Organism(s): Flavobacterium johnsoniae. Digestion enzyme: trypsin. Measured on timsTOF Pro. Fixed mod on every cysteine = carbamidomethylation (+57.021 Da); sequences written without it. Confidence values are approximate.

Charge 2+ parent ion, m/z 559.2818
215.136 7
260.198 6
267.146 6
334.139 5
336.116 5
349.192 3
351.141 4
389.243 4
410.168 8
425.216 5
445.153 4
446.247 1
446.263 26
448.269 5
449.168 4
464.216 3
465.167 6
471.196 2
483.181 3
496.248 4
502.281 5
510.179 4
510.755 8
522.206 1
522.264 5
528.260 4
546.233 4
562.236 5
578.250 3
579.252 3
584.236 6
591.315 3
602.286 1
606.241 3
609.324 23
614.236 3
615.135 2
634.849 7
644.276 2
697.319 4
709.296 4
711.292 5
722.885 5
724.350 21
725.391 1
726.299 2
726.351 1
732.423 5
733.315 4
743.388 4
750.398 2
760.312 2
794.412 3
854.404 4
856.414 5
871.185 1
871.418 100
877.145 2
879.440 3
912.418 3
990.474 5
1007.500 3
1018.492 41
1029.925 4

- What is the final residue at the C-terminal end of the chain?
  That is lysine (K).

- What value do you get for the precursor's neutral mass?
  1116.549 Da = 2 × (m/z − 1.00728).

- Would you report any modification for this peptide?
  None.

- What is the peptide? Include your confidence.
  VFFDYGELK, probability 0.99

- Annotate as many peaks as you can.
  260.20 [y2], 389.24 [y3], 446.26 [y4], 609.32 [y5], 724.35 [y6], 871.42 [y7], 1018.49 [y8], 591.32 [y5-H2O], 854.40 [y7-NH3]